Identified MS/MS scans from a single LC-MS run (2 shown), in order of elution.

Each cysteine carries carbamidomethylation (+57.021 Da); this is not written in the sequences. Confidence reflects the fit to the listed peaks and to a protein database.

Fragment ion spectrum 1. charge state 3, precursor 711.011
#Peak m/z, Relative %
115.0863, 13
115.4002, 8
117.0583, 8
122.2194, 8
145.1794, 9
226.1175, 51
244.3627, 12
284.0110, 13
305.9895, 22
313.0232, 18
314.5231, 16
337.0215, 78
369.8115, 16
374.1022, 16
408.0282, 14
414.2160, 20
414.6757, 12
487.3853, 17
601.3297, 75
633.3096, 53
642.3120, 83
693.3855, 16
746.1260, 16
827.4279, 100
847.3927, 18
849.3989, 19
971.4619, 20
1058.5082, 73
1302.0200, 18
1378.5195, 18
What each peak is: 226.1175 -> int. PQ, 414.2160 -> y7^2, 601.3297 -> y5, 633.3096 -> y12-H2O^2, 642.3120 -> y12^2, 827.4279 -> y7, 847.3927 -> b8, 1058.5082 -> y10
Sequences that fit:
* NSSQSLMVPQSGSPEPESIR with an M+1 precursor (prob. 0.90)
Modifications: none
Monoisotopic mass: 2129.0059 Da
Matched intensity: 55%
Protein's organism: Homo sapiens
Measured neutral mass: 2130.011 Da (M+1 peak)
Order not fixed by the main ion series: N1-V8, P9-Q10, S11-S13, P14-E15, P16-R20

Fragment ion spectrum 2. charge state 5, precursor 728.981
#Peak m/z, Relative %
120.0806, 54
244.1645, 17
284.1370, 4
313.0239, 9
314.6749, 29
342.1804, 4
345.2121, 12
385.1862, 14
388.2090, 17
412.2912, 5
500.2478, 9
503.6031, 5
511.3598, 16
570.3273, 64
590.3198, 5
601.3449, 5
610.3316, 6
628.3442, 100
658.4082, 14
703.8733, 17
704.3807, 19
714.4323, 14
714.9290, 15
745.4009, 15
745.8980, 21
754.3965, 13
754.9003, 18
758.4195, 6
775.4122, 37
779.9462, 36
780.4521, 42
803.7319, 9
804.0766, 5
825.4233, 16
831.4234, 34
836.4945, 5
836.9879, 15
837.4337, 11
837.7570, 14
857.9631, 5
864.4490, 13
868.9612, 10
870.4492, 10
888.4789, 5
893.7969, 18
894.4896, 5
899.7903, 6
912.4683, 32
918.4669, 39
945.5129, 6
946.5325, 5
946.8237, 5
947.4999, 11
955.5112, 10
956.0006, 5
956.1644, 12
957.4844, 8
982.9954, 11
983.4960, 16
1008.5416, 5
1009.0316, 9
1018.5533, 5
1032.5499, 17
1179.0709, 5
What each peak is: 120.0806 -> immonium F, 244.1645 -> y2, 284.1370 -> int. PW, 314.6749 -> y5^2, 345.2121 -> y3, 385.1862 -> int. PWT, 388.2090 -> y6^2, 412.2912 -> b4, 511.3598 -> b5, 610.3316 -> y5-H2O, 628.3442 -> y5, 775.4122 -> y6, 837.4337 -> b24^3, 870.4492 -> b25^3, 918.4669 -> b27^3, 945.5129 -> y8, 955.5112 -> b18^2, 956.1644 -> b28^3, 1018.5533 -> b10, 1032.5499 -> y9
Sequences that fit:
* KGLLVFTDGSITNGNVHRPSNNSTVSGLFPWTPK (prob. 0.90)
Modifications: none
Monoisotopic mass: 3639.8798 Da
Matched intensity: 41%
Protein's organism: Homo sapiens
Measured neutral mass: 3639.869 Da
Order not fixed by the main ion series: K1-L4, F6-S10, I11-R18, P19-T24, P30-W31, P33-K34

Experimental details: The sample material stems from Homo sapiens. Protease used: trypsin. Precursors were fragmented using HCD.